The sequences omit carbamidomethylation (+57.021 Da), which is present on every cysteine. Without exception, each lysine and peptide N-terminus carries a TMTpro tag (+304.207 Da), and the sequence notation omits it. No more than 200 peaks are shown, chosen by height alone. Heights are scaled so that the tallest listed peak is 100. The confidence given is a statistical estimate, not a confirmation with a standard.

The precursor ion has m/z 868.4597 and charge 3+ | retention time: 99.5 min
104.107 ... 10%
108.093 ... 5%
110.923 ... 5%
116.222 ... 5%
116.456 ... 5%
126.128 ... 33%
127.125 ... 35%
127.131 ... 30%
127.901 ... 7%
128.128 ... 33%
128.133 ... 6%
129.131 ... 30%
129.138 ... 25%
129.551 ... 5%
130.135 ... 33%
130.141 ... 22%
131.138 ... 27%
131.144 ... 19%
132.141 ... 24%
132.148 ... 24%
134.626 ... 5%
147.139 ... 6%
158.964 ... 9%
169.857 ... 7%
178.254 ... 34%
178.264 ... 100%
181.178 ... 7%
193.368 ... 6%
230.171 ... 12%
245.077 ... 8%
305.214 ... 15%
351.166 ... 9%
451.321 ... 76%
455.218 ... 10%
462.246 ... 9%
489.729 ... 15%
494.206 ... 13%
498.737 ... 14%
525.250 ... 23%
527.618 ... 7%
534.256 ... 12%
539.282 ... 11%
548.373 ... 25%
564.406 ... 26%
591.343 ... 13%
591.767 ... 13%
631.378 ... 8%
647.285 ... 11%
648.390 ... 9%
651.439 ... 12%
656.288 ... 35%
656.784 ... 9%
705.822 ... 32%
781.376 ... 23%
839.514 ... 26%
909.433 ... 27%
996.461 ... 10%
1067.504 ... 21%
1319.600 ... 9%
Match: MESEQSADEVLAAVSTSLK (90%)
Formula: C98[13C]14H189N23[15N]4O40S
Precursor error: -3.2 ppm
Matched intensity: 53%
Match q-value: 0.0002
Species: Mus musculus
Identified fragments:
reporter 126.128
reporter 127.125
reporter 127.131
reporter 128.128
reporter 128.133
reporter 129.131
reporter 129.138
reporter 130.135
reporter 130.141
reporter 131.138
reporter 131.144
reporter 132.141
reporter 132.148
whole tag 305.214
y1+ 451.321
y2+ 564.406
y3+ 651.439
b4+ 781.376
y5+ 839.514
b5+ 909.433
b6+ 996.461
b7+ 1067.504

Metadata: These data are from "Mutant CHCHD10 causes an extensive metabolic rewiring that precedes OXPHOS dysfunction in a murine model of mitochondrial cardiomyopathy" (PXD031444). The sample was obtained from Mus musculus. Protease used: trypsin. The fragmentation method was HCD, and the measurements were made on Orbitrap Fusion Lumos.